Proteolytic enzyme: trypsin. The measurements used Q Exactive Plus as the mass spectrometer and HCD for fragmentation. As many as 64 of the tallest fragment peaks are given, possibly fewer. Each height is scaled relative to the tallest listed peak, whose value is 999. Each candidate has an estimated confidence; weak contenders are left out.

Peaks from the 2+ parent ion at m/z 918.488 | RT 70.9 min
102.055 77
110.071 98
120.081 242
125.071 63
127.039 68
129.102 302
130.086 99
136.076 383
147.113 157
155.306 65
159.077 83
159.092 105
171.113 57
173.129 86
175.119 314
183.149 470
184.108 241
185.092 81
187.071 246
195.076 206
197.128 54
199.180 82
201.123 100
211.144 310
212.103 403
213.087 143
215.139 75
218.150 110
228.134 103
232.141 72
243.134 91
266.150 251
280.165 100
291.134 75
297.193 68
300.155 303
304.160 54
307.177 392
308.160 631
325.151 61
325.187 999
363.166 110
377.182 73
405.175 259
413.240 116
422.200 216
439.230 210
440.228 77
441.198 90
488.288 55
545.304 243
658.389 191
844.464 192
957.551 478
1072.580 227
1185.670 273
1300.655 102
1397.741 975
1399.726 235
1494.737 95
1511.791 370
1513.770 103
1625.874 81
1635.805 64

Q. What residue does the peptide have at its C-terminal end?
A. R = arginine.

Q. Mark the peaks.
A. 102.055: immonium E, 159.092: immonium W, 171.113: internal IG, 175.119: y1, 183.149: internal PI-28, 184.108: a2, 185.092: internal PD-28, 195.076: b2-17, 211.144: internal PI, 212.103: b2, 213.087: internal PD, 215.139: internal LE-28, 228.134: internal IN, 243.134: internal LE, 297.193: a3, 304.160: y2, 307.177: b3-18, 308.160: b3-17, 325.187: b3, 422.200: b4-17, 439.230: b4, 441.198: internal PDID, 488.288: y4, 545.304: y5, 658.389: y6, 844.464: y7, 957.551: y8, 1072.580: y9, 1185.670: y10, 1397.741: y12, 1511.791: y13

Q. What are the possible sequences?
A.
1. NPINPDIDLWIGALER	99%